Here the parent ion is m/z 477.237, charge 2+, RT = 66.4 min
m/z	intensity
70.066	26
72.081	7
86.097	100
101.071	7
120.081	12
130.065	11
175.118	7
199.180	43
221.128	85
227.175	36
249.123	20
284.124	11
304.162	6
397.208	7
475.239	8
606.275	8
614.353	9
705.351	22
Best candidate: TFVMWGGR (confidence 0.99)
Modifications: none; Calculated monoisotopic mass: 952.4589 Da; Bonds covered: 4 of 7; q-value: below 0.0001; Protein: Xylose isomerase (xylA, A0A147F4J9); Residues: 132-139; Measured neutral mass: 952.459 Da; Order taken from the database: T1-F2, W5-G7
What each peak is:
70.066	26	unassigned
72.081	7	immonium V
86.097	100	unassigned
101.071	7	unassigned
120.081	12	immonium F
130.065	11	unassigned
175.118	7	y1
199.180	43	unassigned
221.128	85	a2
227.175	36	unassigned
249.123	20	b2
284.124	11	unassigned
304.162	6	unassigned
397.208	7	unassigned
475.239	8	y4
606.275	8	y5
614.353	9	unassigned
705.351	22	y6

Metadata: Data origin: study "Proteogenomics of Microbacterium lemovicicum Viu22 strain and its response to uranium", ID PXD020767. This sample is of Microbacterium sp. LEw-1055 origin. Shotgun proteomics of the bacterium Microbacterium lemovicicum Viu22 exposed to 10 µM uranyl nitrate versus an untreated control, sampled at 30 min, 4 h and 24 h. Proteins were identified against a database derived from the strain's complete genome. Experimental condition: strain: Viu22. Digested with trypsin. Acquisition instrument: Q Exactive HF.